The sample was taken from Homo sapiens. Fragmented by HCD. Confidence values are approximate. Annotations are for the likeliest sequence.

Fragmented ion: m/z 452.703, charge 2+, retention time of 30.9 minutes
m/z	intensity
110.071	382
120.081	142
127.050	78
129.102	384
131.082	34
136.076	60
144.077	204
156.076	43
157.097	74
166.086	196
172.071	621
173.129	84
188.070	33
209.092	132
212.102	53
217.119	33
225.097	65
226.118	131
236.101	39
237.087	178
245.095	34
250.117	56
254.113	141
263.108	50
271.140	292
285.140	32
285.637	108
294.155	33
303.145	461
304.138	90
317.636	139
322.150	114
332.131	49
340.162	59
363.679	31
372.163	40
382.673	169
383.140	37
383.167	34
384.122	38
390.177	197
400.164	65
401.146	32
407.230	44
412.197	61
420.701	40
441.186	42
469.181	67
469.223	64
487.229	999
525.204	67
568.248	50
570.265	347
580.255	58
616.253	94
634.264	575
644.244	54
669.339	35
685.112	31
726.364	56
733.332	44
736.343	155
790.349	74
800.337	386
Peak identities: y1 +F (166.086) | y2 +H (303.145) | y3 +S (390.177) | y4 +P (487.229) | y5 +M(+15.99) (634.264) | y5 2+ (317.636) | y6 +V (733.332) | y7 +G (790.349) | b2 +NG (172.071) | b3 +V (271.140) | y3-H2O (372.163) | y4-H2O (469.223) | y5-CH4SO (570.265) | y5-H2O (616.253) | y5-CH4SO 2+ (285.637) | y6-CH4SO (669.339) | b3-NH3 (254.113) | b4-H2O (400.164) | b4-NH3 (401.146) | a2 (144.077) | p-CH4SO 2+ (420.701) | int. GV-CO (129.102) | int. GV (157.097) | int. SH (225.097) | int. M(+15.99)P (245.095) | int. PSH-H2O (304.138) | int. PSH (322.150) | immonium H (110.071) | immonium F (120.081)
Peptide: NGVM(+15.99)PSHF
Estimated confidence: secure
Other possibilities: -
Modifications: oxidation on M4; Theoretical neutral mass: 903.3909 Da; Explained intensity: 70%; Organism: Homo sapiens; Precursor neutral mass: 903.391 Da; Stretches of unproven order: none